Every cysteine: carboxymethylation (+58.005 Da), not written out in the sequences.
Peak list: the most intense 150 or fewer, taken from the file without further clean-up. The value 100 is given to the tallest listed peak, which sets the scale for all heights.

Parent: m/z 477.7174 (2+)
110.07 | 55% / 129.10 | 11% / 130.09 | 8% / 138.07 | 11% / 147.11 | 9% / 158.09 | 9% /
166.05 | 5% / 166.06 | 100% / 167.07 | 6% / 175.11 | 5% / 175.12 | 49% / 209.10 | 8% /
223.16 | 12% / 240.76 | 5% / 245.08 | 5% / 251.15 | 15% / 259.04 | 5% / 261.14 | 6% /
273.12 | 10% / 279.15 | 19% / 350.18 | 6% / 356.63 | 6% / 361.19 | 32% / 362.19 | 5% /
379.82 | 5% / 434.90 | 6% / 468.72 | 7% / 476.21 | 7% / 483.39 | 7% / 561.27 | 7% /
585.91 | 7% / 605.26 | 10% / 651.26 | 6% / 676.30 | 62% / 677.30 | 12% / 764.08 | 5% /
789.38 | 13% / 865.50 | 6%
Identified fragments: y1 +R 175.12 | y3 +AD 361.19 | y5 +ED 605.26 | y6 +A 676.30 | y7 +I 789.38 | b1 +(+27.99)-H 166.06 | b2 +I 279.15 | b3 +A 350.18 | y1-NH3 158.09 | y2-NH3 273.12 | b2-H2O 261.14 | a1 138.07 | a2 251.15 | parent-H2O++ 468.72 | internal ED 245.08 | H immonium 110.07 | b1 isotope 167.07 | y3 isotope 362.19 | y6 isotope 677.30
Top candidate: (+27.99)-HIAEDADR
Probability: 0.90
Theoretical neutral mass: 953.4203 Da | Mass error: -0.0 ppm | Intensity explained: 77% | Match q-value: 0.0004 | Source protein: Tropomyosin alpha-1 chain (TPM1, P09493) | Location: 153-160 | Measured neutral mass: 953.420 Da | Residues whose order the peaks leave open: E4-D5, A6-D7

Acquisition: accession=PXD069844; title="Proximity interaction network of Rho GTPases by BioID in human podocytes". This sample is of Homo sapiens origin. Sample details: material: immortalized podocytes, streptavidin pulldown; treatment: BioID bait Cdc42; genotype: nucleotide-free mutant. The digesting enzyme was trypsin. The data come from Orbitrap Fusion.